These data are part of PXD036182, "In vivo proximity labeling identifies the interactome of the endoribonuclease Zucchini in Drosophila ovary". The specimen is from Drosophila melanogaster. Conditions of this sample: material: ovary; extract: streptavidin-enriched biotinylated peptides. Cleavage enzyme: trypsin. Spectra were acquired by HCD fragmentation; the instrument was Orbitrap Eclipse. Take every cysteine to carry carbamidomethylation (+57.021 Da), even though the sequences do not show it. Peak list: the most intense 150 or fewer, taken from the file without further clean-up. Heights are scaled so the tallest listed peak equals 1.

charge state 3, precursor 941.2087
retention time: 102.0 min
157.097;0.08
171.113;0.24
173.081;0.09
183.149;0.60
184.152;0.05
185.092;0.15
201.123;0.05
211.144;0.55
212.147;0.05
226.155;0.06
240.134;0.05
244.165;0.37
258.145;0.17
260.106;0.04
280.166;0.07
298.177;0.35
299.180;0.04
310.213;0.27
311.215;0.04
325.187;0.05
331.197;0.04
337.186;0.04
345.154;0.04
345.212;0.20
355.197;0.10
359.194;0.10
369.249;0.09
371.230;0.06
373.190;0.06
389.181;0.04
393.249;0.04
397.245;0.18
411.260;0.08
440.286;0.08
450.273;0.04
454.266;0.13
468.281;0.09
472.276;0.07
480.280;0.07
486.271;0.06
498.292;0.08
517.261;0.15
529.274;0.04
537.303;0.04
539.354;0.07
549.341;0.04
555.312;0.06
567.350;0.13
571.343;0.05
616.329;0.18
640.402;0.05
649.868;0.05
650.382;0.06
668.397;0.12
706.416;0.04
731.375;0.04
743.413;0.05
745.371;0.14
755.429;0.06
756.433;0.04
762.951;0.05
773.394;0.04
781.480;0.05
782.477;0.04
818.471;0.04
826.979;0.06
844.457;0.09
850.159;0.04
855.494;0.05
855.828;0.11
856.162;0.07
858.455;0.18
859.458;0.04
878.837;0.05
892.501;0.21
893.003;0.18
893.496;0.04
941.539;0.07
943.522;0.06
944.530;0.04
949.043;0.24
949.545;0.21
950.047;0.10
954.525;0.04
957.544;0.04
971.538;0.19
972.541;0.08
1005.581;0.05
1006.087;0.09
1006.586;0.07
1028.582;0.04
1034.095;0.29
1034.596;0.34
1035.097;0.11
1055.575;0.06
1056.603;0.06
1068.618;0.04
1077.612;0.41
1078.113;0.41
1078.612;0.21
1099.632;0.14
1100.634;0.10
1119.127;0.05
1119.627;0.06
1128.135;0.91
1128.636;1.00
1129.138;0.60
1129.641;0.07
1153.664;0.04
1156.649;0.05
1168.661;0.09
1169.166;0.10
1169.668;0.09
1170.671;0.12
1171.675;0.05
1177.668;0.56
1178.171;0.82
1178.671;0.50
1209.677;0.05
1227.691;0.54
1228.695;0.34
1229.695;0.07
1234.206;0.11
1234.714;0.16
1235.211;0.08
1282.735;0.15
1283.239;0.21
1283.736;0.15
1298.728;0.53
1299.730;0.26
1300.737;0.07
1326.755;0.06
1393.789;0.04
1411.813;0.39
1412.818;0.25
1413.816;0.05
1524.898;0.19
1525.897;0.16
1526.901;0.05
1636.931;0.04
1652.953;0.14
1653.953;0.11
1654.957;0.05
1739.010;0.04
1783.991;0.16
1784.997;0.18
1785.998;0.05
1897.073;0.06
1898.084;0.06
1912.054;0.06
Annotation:
244.165  y2 +PK
345.212  y3 +T
517.261  y5 +GD
616.329  y6 +V
745.371  y7 +E
373.190  y7++
858.455  y8 +I
971.538  y9 +I
486.271  y9++
1099.632  y10 +K
1170.671  y11 +A
1227.691  y12 +G
1298.728  y13 +A
649.868  y13++
1411.813  y14 +L
706.416  y14++
1524.898  y15 +L
762.951  y15++
1652.953  y16 +Q
826.979  y16++
1783.991  y17 +M
892.501  y17++
1897.073  y18 +I
949.043  y18++
1005.581  y19++ +L
1034.095  y20++ +G
1077.612  y21++ +S
1128.135  y22++ +T
1177.668  y23++ +V
1234.206  y24++ +I
1282.735  y25++ +P
855.494  y25+++
171.113  b2 +GI
258.145  b3 +S
355.197  b4 +P
468.281  b5 +I
567.350  b6 +V
668.397  b7 +T
755.429  b8 +S
226.155  y2-H2O
1209.677  y12-H2O
818.471  y16-NH3++
1119.127  y22-H2O++
1168.661  y23-H2O++
240.134  b3-H2O
337.186  b4-H2O
450.273  b5-H2O
549.341  b6-H2O
650.382  b7-H2O
440.286  a5
539.354  a6
640.402  a7
157.097  internal-VG
183.149  internal-PI-CO
185.092  internal-SP
201.123  internal-IS
211.144  internal-PI
260.106  internal-MQ
280.166  internal-ISP-H2O
298.177  internal-ISP
310.213  internal-PIV
359.194  internal-TSGL
371.230  internal-SGLI
397.245  internal-SPIV
411.260  internal-ISPI
498.292  internal-PIVTS
555.312  internal-PIVTSG
184.152  internal-PI-CO isotope
212.147  internal-PI isotope
299.180  internal-ISP isotope
311.215  internal-PIV isotope
756.433  b8 isotope
855.828  y25+++ isotope
856.162  y25+++ 2nd isotope
859.458  y8 isotope
893.003  y17++ isotope
949.545  y18++ isotope
950.047  y18++ 2nd isotope
972.541  y9 isotope
1006.087  y19++ isotope
1006.586  y19++ 2nd isotope
1034.596  y20++ isotope
1035.097  y20++ 2nd isotope
1078.113  y21++ isotope
1078.612  y21++ 2nd isotope
1100.634  y10 isotope
1119.627  y22-H2O++ isotope
1128.636  y22++ isotope
1129.138  y22++ 2nd isotope
1129.641  y22++ 3rd isotope
1169.166  y23-H2O++ isotope
1169.668  y23-H2O++ 2nd isotope
1171.675  y11 isotope
1178.171  y23++ isotope
1178.671  y23++ 2nd isotope
1228.695  y12 isotope
1229.695  y12 2nd isotope
1234.714  y24++ isotope
1235.211  y24++ 2nd isotope
1283.239  y25++ isotope
1283.736  y25++ 2nd isotope
1299.730  y13 isotope
1300.737  y13 2nd isotope
1412.818  y14 isotope
1413.816  y14 2nd isotope
1525.897  y15 isotope
1526.901  y15 2nd isotope
1653.953  y16 isotope
1654.957  y16 2nd isotope
1784.997  y17 isotope
1785.998  y17 2nd isotope
1898.084  y18 isotope
First choice: GISPIVTSGLIMQLLAGAKIIEVGDTPK, near certain, 99%
Precursor error: +0.3 ppm
Bond coverage: 24 of 27
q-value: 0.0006
Cleavage: one end was not made by the enzyme
Order not shown by the fragments: G1-I2, G24-D25, P27-K28